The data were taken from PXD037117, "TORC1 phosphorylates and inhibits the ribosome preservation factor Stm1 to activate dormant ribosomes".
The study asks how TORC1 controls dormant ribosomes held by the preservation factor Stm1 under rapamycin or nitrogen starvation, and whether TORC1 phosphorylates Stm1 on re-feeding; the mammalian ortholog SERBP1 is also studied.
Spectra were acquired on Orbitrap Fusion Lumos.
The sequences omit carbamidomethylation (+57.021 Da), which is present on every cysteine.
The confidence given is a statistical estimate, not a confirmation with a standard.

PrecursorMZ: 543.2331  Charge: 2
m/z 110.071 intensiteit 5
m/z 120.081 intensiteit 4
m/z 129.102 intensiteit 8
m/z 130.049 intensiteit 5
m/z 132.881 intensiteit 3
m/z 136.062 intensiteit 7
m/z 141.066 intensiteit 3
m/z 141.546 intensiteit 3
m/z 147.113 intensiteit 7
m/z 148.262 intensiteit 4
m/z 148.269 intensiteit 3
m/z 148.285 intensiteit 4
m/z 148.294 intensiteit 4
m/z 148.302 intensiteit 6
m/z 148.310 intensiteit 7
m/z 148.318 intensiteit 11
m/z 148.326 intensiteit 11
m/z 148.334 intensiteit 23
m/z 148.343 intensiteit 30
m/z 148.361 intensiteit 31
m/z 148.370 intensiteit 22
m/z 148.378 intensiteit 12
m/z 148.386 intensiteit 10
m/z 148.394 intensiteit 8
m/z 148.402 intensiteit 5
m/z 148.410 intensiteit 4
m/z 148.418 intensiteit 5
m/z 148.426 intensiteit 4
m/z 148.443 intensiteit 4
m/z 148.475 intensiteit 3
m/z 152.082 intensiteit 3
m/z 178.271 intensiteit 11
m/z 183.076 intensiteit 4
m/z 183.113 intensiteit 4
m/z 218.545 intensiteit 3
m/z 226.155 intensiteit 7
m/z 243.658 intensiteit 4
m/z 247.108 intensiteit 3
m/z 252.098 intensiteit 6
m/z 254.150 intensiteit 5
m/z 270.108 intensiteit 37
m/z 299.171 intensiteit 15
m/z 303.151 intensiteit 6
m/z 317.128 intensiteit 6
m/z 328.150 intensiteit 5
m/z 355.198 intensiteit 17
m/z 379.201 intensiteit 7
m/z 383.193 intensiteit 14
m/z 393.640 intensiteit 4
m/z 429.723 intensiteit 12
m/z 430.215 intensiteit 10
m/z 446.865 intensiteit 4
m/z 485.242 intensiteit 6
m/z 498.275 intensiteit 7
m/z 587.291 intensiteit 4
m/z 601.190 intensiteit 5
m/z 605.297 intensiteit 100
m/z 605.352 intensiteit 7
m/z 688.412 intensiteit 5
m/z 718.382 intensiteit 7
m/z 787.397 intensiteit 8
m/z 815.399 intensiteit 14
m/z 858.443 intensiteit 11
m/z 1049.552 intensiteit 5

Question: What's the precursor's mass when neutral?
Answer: It is 1084.452 Da, since (m/z − 1.00728) × 2 gives that value.

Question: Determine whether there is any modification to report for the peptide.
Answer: Affirmative: acetylation on the N-terminus and phosphorylation on S3.

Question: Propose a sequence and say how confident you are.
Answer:
- [Acetyl]-SAS[Phospho]IPETMK (0.90)
- [Acetyl]-S[Phospho]ASIPETMK (0.05)

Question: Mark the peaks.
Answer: 129.102: y1-18; 130.049: b1; 147.113: y1; 183.076: b2-18; 270.108: b3-98; 303.151: y5^2+; 328.150: internal-PET; 379.201: y3; 383.193: b4-98; 429.723: y8-98^2+; 587.291: y5-18; 605.297: y5; 718.382: y6; 787.397: y7-98; 858.443: y8-98

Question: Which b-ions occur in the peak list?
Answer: b1.

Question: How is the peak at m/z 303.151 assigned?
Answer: The ion at m/z 303.151 is y5^2+, corresponding to the last 5 residues (PETMK), charge 2+.